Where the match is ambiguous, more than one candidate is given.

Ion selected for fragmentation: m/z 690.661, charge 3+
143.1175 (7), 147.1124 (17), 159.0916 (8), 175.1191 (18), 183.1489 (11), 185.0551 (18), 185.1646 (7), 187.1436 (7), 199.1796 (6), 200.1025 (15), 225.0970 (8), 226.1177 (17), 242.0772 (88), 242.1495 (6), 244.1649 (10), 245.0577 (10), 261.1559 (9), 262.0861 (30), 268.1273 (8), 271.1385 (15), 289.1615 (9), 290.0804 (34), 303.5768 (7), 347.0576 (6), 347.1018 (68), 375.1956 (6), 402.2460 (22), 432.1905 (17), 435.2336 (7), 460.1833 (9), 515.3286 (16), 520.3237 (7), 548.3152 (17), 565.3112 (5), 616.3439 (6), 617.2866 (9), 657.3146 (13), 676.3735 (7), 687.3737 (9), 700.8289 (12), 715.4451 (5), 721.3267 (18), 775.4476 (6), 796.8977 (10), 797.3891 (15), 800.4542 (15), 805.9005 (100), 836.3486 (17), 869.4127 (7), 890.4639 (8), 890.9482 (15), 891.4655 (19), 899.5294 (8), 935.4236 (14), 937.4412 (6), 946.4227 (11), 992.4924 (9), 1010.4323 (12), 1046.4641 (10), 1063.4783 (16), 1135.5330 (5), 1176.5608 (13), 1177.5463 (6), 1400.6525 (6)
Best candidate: DC[+71.0371]GIPLSHLQVDGGMTNNK, probability 99%
Mods: propionamide on C2
Formula: C85H140N26O30S2
Calculated monoisotopic mass: 2068.9670 Da
Explained intensity: 52%
Cleavages seen: 13 of 18
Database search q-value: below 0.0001
Precursor neutral mass: 2068.961 Da
Residues the ladder does not order: D1-C2, P5-L6, G13-T16
Peak identities:
  147.11 y1
  225.10 SH internal
  242.15 LQ internal
  261.16 y2
  262.09 a2
  290.08 b2
  347.10 b3
  375.20 y3
  432.19 a4
  435.23 PLSH internal
  460.18 b4
  548.32 PLSHL internal
  657.31 y12²⁺
  676.37 PLSHLQ internal
  700.83 y13²⁺
  721.33 y7
  796.90 y15-H2O²⁺
  797.39 y15-NH3²⁺
  805.90 y15²⁺
  836.35 y8
  890.95 y17²⁺
  935.42 y9
  1046.46 y10-NH3
  1063.48 y10
  1176.56 y11
  1400.65 y13
Probably co-isolated: LTDQVM[+15.9949]QNPQVLAALQER [z=3] - y1 175.12, y6 687.37, y7 800.45, y8 899.53, b8 946.42

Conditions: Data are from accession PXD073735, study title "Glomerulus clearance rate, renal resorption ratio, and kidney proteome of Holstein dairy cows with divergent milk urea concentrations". Sample source (organism): Bos taurus. Experimental condition: strain: German Holstein; material: kidney cortex and medulla; medium: total mixed ration, 15% crude protein. Protein digestion was performed with trypsin. Measurements were performed with Q Exactive HF as the instrument.